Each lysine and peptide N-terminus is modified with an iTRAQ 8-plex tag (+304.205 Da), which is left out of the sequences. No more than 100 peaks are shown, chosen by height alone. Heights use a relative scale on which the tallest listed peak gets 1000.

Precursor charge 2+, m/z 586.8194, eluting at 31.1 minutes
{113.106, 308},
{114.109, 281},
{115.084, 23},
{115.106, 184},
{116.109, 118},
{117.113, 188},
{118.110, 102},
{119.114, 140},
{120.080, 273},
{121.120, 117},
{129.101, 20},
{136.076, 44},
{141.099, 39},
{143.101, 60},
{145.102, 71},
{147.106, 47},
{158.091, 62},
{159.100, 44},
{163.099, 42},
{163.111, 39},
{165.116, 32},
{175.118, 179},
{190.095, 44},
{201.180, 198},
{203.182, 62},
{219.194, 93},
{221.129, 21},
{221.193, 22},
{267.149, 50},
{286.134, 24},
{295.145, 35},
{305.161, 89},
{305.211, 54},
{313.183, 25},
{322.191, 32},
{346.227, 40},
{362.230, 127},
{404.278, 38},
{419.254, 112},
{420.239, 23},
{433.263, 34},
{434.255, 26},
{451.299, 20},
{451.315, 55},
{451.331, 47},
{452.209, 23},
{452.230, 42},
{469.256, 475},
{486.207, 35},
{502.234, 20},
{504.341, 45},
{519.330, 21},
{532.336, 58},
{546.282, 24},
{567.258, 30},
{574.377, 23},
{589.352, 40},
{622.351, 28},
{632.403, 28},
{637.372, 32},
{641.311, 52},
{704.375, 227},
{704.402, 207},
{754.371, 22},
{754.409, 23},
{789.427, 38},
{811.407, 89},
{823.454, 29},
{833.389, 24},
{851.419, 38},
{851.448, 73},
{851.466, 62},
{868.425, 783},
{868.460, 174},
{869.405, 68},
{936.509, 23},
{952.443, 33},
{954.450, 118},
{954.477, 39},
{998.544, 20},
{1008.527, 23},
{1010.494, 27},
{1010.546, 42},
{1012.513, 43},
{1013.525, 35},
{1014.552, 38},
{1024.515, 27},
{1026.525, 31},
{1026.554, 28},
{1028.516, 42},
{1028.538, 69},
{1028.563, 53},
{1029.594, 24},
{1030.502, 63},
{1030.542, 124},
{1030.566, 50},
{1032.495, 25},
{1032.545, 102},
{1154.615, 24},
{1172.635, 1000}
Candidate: GGLGDFFR
Confidence: almost certain, 99%
Runners-up: none close
Modified residues: only the fixed ones; Molecular formula: C47[13C]7H81N14[15N]O14; Monoisotopic mass: 1171.6293 Da; Share of listed intensity explained: 50%; Bond coverage: 7 of 7; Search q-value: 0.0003; Source protein: Uncharacterized protein (TEU_07260, A0A097QUJ0); Residues: 88-95; Neutral mass: 1171.624 Da; Stretches of unproven order: none
Fragment annotation:
175.118: y1
322.191: y2
469.256: y3
641.311: y5
754.371: y6
811.407: y7
362.230: b1
419.254: b2
532.336: b3
589.352: b4
704.375: b5
851.448: b6
998.544: b7
158.091: y1-NH3
305.161: y2-NH3
452.230: y3-NH3
567.258: y4-NH3
504.341: a3
823.454: a6
1172.635: parent
305.211: whole tag
113.106: reporter ion
114.109: reporter ion
115.106: reporter ion
116.109: reporter ion
117.113: reporter ion
118.110: reporter ion
119.114: reporter ion
121.120: reporter ion

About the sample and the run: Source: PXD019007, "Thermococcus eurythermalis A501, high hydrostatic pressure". In terms of species, the sample is from Thermococcus eurythermalis. Conditions of this sample: strain: A501; material: cells; medium: Thermococcales rich medium; genome: CP008887-CP008888. The protein sample was treated with trypsin for digestion. Data were collected on TripleTOF 5600.